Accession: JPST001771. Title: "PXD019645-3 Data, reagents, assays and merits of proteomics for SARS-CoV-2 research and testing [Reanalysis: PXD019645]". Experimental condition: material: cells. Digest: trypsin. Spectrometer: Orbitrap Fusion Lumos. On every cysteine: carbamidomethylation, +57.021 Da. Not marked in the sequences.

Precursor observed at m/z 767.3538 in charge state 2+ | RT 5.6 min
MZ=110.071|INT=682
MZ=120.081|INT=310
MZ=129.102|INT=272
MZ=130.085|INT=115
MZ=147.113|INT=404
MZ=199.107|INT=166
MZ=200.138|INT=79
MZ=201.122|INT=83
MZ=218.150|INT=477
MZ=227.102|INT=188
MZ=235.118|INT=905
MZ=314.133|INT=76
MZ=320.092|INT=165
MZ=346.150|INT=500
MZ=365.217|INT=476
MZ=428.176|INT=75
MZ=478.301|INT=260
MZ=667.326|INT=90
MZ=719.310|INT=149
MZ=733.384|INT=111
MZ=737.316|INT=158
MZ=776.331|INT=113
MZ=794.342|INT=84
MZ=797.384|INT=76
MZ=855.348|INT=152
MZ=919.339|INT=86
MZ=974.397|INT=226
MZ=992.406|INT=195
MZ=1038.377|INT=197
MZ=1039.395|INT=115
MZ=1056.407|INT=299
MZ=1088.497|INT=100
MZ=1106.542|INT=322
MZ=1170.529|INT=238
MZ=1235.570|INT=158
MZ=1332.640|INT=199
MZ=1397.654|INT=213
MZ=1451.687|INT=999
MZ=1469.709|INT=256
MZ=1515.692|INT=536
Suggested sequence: HPESNTAGM(ox)DIFAK, firm
PTMs: oxidation on M9 | Formula: C65H100N18O23S | Calculated monoisotopic mass: 1532.6929 Da | Precursor mass error: +0.1 ppm | Share of listed intensity explained: 67% | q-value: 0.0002 | Neutral mass: 1532.693 Da | Residues whose order the peaks leave open: H1-P2, E3-A7, M9-D10
Labelled peaks: 235.118 is b2 | 110.071 is imm(H) | 346.150 is b3-H2O | 218.150 is y2 | 365.217 is y3 | 147.113 is y1 | 1106.542 is y11-CH4SO | 120.081 is imm(F) | 1056.407 is b10 | 129.102 is y1-H2O | 478.301 is y4 | 1332.640 is y13-CH4SO | 992.406 is b10-CH4SO | 227.102 is int. PE | 199.107 is int. PE-CO | 320.092 is int. GM(ox)D | 737.316 is b7 | 719.310 is b7-H2O | 130.085 is y1-NH3 | 776.331 is b8-H2O | 733.384 is y7-CH4SO | 794.342 is b8 | 201.122 is y2-NH3 | 200.138 is y2-H2O | 314.133 is int. PES | 797.384 is y7 | 428.176 is int. PESN